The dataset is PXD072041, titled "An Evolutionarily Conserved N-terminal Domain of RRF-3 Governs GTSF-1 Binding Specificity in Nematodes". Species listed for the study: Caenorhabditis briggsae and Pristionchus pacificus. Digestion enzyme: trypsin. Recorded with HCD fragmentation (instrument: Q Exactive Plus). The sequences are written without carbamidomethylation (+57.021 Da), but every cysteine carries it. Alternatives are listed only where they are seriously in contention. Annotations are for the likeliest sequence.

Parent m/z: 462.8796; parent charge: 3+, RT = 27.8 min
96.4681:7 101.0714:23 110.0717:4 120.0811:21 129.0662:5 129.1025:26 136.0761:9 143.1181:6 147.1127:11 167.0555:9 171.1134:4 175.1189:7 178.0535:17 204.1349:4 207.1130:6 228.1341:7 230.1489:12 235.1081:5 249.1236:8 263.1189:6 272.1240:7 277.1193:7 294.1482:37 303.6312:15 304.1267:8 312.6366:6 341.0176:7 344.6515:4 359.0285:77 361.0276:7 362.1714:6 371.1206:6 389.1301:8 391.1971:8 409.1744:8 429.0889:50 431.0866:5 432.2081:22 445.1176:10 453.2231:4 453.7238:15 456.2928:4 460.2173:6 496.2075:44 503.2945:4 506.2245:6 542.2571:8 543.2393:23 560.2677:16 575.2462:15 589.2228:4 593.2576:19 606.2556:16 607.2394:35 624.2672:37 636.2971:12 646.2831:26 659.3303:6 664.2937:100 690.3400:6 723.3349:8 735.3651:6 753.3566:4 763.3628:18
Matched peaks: 147.1127 (y1 +K), 294.1482 (y2 +M[Oxidation]), 409.1744 (y3 +D), 496.2075 (y4 +S), 624.2672 (y5 +Q), 312.6366 (y5²⁺), 723.3349 (y6 +V), 362.1714 (y6²⁺), 391.1971 (b3 +KFD), 506.2245 (b4 +D), 593.2576 (b5 +S), 664.2937 (b6 +A), 763.3628 (b7 +V), 129.1025 (y1-H2O), 230.1489 (y2-CH4SO), 277.1193 (y2-NH3), 432.2081 (y4-CH4SO), 560.2677 (y5-CH4SO), 606.2556 (y5-H2O), 607.2394 (y5-NH3), 303.6312 (y5-H2O²⁺), 304.1267 (y5-NH3²⁺), 575.2462 (b5-H2O), 646.2831 (b6-H2O), 636.2971 (a6), 735.3651 (a7), 143.1181 (int(AV-CO)), 171.1134 (int(AV)), 228.1341 (int(VQ)), 389.1301 (int(DDSA)), 101.0714 (imm(Q)), 120.0811 (imm(F))
Top hit: KFDDSAVQSDM[Oxidation]K (0.99)
Modifications: oxidation on M11; Precursor mass error: +2.6 ppm; Explained intensity: 63%; Backbone bonds with an ion: 9 of 11; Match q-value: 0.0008; Neutral mass: 1385.617 Da; Residues whose order the peaks leave open: K1-D3